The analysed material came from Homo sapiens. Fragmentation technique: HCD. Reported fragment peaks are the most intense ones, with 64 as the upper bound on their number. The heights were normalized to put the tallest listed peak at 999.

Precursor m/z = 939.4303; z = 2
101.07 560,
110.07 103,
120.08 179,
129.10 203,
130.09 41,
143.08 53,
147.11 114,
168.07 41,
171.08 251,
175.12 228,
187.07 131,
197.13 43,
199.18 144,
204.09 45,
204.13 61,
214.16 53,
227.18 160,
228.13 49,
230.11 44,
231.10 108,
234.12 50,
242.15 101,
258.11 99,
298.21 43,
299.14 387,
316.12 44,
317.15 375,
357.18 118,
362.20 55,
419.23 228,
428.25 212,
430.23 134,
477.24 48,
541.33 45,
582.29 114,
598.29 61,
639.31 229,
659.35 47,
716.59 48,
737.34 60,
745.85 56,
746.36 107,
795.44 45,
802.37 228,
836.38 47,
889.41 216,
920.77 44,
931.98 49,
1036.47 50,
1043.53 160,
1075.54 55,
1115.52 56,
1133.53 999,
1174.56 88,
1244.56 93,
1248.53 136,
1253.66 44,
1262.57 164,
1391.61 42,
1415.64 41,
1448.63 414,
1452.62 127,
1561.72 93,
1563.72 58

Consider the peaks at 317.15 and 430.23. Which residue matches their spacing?
The gap is 113.08, which matches leucine or isoleucine (L/I), residue mass 113.08.

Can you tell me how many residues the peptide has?
The peptide is 18 residues long.

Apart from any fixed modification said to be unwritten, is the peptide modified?
No.

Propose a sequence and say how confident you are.
STQLGEEPFSYGYGGTGK
Match confidence: very strong
Alternatives: -

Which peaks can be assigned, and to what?
101.07 = imm Q, 120.08 = imm F, 129.10 = y1-H2O, 130.09 = y1-NH3, 147.11 = y1, 171.08 = b2-H2O, 187.07 = GE internal, 204.13 = y2, 214.16 = QL-CO internal, 230.11 = TQ internal, 242.15 = QL internal, 299.14 = b3-H2O, 316.12 = GEE internal, 317.15 = b3, 362.20 = y4, 419.23 = y5, 430.23 = b4, 582.29 = y6, 598.29 = b6-H2O, 639.31 = y7, 802.37 = y8, 836.38 = y16-H2O^2+, 889.41 = y9, 1036.47 = y10, 1115.52 = y11-H2O, 1133.53 = y11, 1244.56 = y12-H2O, 1262.57 = y12, 1391.61 = y13, 1448.63 = y14, 1561.72 = y15